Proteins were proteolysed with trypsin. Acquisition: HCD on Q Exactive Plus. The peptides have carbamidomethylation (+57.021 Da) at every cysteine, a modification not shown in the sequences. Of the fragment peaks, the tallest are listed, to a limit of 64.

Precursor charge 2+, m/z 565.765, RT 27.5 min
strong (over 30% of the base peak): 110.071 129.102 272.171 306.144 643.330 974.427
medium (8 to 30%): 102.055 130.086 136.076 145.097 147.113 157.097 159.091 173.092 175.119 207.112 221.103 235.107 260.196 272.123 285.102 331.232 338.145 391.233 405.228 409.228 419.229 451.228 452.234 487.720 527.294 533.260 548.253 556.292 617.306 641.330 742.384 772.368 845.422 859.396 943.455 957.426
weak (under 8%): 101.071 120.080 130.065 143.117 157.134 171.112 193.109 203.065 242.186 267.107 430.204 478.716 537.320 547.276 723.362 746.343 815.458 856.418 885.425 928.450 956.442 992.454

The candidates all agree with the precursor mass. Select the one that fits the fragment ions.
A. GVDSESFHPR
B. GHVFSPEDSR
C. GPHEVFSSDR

Select A (GVDSESFHPR). The counts of b and y ions that match are 13 for A, 2 for B and 3 for C.

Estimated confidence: confident
Explained peaks: Imm-E at 102.055; Imm-H at 110.071; Imm-F at 120.080; a2+ at 129.102; b2+ at 157.097; y1+ at 175.119; int DS at 203.065; int SF-CO at 207.112; int SF at 235.107; b3+ at 272.123; y2+ at 272.171; y3+ at 409.228; y7++ at 430.204; b9++ at 478.716; y8++ at 487.720; y4+ at 556.292; y5+ at 643.330; y6+ at 772.368; y7+ at 859.396; y8+ at 974.427